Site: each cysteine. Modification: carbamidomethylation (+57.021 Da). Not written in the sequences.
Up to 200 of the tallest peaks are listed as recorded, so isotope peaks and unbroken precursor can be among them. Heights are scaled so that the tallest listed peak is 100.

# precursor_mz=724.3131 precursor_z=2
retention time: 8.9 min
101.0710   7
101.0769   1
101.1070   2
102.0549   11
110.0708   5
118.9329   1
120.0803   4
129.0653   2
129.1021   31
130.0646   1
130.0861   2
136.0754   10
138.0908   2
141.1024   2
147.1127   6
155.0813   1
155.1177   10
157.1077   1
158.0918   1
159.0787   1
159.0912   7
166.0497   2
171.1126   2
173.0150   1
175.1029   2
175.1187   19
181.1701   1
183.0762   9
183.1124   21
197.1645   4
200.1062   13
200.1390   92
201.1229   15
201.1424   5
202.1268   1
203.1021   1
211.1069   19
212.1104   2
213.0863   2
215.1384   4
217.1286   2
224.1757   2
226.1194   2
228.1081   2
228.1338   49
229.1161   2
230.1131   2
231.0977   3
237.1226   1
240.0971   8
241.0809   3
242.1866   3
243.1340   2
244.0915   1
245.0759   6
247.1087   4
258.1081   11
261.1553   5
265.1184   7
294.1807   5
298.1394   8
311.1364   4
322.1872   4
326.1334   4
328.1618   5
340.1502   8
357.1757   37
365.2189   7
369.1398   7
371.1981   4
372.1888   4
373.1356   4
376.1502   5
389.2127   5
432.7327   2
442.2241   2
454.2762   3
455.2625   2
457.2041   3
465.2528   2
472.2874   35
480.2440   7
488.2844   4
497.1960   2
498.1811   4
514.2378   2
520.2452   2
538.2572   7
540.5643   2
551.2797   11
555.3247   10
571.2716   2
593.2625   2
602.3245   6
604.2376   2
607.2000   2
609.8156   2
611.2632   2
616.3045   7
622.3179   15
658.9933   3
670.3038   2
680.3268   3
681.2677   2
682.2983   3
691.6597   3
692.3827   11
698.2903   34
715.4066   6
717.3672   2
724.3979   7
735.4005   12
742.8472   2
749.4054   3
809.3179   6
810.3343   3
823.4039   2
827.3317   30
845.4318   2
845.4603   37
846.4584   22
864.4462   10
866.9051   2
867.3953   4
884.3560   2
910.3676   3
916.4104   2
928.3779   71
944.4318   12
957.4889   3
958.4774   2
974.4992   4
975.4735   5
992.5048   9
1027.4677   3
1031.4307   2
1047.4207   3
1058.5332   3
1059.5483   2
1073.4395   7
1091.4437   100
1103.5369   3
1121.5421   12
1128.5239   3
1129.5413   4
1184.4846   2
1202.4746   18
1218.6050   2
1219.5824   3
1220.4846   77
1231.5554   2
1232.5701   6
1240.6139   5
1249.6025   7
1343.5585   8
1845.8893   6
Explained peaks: imm. E at 102.0549, imm. F at 120.0803, imm. Y at 136.0754, y1-H2O at 157.1077, y1-NH3 at 158.0918, y1 at 175.1187, a2 at 200.1390, a2 isotope at 201.1424, int(TE-CO) at 203.1021, b2-NH3 at 211.1069, b2-NH3 isotope at 212.1104, int(TE-H2O) at 213.0863, int(LE-CO) at 215.1384, b2 at 228.1338, int(TE) at 231.0977, int(YT-CO) at 237.1226, int(LE) at 243.1340, int(YT-H2O) at 247.1087, int(YT) at 265.1184, y2 at 322.1872, b3-NH3 at 340.1502, b3 at 357.1757, y4 at 538.2572, y5-NH3 at 681.2677, y5 at 698.2903, y6-H2O at 809.3179, y6 at 827.3317, y7 at 928.3779, y8-H2O at 1073.4395, y8 at 1091.4437, y9-H2O at 1202.4746, y9 at 1220.4846
Peptide: NLEYTECDTFR
Estimated confidence: 0.99
Mods: only the fixed ones
Error: +2.1 ppm
Bonds covered: 8 of 10
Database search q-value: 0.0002
Order not shown by the fragments: N1-L2, D8-T9

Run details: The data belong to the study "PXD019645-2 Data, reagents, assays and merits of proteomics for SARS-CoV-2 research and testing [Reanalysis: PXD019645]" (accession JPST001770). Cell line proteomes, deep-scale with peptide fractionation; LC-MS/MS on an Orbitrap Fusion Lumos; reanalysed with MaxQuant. Proteolysis: trypsin. Instrument of acquisition: Orbitrap Fusion Lumos.